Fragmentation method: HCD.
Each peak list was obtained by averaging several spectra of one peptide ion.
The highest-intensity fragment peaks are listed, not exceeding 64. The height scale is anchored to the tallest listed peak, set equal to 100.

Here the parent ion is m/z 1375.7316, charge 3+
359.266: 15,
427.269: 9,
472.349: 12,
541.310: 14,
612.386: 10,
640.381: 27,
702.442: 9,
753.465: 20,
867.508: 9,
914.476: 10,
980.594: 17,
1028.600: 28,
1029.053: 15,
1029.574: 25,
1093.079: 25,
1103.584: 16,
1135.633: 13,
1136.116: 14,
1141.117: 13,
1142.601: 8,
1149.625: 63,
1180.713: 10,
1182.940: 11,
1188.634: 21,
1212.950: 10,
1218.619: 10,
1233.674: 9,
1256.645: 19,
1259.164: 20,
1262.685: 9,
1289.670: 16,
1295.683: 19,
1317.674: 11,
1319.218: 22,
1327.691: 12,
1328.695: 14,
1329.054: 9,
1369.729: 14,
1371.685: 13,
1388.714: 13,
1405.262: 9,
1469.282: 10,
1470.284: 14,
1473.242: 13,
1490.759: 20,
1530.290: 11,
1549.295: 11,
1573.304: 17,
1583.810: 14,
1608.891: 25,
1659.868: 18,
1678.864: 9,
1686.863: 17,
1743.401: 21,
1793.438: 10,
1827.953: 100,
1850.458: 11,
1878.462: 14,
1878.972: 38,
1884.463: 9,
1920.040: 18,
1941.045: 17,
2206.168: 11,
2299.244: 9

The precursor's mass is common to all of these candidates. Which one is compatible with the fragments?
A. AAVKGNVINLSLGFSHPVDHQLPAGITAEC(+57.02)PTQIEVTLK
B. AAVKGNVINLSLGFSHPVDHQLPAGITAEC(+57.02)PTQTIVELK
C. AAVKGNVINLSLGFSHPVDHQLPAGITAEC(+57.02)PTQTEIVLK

The answer is AAVKGNVINLSLGFSHPVDHQLPAGITAEC(+57.02)PTQTEIVLK, option C. Count of matched b and y ions: 33 for A, 33 for B and 35 for C.

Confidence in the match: 99%
What each peak is: 359.266 y3, 427.269 b5, 472.349 y4, 541.310 b6, 612.386 a7, 640.381 b7, 702.442 y6, 753.465 b8, 867.508 b9, 914.476 y17 2+, 980.594 b10, 1028.600 y9, 1029.053 b20 2+, 1093.079 b21 2+, 1103.584 y20 2+, 1141.117 b22-NH3 2+, 1149.625 b22 2+, 1180.713 b12, 1188.634 y10, 1233.674 b24 2+, 1259.164 y23 2+, 1317.674 y11, 1327.691 y24 2+, 1369.729 precursor-H2O 3+, 1371.685 y12-NH3, 1388.714 y12, 1469.282 b29 2+, 1473.242 y27 2+, 1549.295 b30 2+, 1573.304 y29 2+, 1608.891 b16, 1659.868 y15, 1686.863 y31 2+, 1743.401 y32 2+, 1827.953 y17, 1878.462 y35 2+, 1878.972 y35 2+ iso1, 1920.040 b19, 1941.045 y18, 2206.168 y20